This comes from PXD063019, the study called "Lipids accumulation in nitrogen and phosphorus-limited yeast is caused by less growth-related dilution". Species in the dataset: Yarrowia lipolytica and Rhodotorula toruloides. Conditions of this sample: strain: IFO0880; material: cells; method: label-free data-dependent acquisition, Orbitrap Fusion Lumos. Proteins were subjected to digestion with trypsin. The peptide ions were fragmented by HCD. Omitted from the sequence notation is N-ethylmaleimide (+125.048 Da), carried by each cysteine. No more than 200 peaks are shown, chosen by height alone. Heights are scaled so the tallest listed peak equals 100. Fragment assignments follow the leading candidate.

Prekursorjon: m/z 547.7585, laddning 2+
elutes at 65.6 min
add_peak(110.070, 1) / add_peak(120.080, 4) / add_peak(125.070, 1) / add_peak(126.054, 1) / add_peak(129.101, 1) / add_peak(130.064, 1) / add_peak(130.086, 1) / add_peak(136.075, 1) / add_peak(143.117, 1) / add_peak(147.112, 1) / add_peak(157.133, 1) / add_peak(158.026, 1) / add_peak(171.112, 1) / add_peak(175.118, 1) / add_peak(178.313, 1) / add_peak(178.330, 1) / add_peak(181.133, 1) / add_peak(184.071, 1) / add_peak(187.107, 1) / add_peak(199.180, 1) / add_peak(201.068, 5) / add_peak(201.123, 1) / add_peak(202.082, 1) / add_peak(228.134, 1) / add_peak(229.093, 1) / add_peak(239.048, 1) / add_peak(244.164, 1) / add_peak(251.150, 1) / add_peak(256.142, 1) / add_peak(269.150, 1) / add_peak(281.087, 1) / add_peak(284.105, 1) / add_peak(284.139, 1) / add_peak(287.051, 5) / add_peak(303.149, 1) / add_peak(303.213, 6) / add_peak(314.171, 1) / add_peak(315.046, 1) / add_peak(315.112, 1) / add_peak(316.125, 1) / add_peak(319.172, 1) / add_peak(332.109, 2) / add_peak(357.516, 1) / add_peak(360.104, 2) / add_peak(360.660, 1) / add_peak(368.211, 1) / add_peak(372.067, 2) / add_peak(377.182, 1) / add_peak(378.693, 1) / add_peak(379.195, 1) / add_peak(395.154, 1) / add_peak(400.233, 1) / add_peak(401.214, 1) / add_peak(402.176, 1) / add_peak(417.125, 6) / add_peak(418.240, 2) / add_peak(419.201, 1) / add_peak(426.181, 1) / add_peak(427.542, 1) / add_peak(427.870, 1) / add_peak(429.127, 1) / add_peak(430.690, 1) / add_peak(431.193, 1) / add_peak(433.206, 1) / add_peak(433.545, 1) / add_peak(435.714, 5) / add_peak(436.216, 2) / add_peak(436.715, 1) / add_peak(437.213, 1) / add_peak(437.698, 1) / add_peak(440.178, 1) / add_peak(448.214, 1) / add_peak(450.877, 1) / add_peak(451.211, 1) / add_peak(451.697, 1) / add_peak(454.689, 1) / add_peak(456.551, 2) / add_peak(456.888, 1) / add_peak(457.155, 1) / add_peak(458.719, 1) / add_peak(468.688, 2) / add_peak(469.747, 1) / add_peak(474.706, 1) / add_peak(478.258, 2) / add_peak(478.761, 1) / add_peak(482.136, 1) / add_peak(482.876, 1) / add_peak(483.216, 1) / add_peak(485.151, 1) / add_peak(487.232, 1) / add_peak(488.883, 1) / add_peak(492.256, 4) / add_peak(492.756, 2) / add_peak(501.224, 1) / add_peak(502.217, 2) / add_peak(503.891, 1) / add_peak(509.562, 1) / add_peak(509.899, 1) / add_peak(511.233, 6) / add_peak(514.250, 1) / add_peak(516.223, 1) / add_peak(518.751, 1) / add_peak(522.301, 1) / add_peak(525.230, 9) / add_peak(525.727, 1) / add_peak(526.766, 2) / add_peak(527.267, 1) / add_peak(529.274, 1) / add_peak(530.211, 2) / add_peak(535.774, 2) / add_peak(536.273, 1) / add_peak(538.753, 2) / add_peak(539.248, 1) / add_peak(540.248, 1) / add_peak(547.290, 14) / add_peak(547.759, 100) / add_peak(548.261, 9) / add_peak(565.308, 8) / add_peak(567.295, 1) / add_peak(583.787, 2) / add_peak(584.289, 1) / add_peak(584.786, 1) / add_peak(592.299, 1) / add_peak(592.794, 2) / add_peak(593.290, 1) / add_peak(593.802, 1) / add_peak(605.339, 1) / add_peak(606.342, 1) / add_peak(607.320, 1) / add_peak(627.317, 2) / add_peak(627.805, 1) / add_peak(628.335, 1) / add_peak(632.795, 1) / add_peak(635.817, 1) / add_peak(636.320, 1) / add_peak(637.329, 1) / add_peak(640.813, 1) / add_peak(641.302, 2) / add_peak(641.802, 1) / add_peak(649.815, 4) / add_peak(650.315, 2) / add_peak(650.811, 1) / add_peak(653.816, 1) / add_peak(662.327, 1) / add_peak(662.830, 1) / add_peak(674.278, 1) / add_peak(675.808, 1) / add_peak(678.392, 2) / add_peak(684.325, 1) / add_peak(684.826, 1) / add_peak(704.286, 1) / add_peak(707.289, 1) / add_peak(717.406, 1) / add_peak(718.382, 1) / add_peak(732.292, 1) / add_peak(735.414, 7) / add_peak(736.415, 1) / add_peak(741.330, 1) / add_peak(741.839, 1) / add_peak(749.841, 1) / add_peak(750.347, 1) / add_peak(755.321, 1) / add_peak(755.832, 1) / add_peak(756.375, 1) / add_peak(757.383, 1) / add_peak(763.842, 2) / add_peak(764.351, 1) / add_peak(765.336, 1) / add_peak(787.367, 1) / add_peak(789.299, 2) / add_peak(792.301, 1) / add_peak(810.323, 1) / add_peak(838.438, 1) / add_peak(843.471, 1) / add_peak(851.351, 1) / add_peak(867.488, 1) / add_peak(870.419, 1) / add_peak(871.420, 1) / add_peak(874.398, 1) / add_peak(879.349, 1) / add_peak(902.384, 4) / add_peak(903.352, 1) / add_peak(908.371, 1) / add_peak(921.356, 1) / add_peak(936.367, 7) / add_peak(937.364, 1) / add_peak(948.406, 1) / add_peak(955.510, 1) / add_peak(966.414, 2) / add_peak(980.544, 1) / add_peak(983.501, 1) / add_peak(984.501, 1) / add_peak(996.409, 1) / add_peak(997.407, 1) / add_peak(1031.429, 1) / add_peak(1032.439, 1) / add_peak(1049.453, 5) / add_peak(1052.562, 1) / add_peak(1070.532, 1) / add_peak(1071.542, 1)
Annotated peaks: 147.112 = y1 | 303.213 = y2 | 418.240 = y3 | 565.308 = y4 | 678.392 = y5 | 735.414 = y6 | 368.211 = y6++ | 360.104 = b2 | 417.125 = b3 | 530.211 = b4 | 792.301 = b6 | 948.406 = b7 | 474.706 = b7++ | 129.101 = y1-H2O | 130.086 = y1-NH3 | 400.233 = y3-H2O | 401.214 = y3-NH3 | 717.406 = y6-H2O | 718.382 = y6-NH3 | 201.068 = a1 | 332.109 = a2 | 502.217 = a4 | 538.753 = prec-H2O++ | 547.759 = prec++ | 419.201 = internal FDR | 433.206 = internal GLFD | 120.080 = imm. F | 548.261 = prec++ iso1 | 736.415 = y6 iso1
ID: CMGLFDRK 99%
Modified residues: only the fixed ones
Calculated mass: 1093.5049 Da
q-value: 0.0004
Precursor neutral mass: 1093.502 Da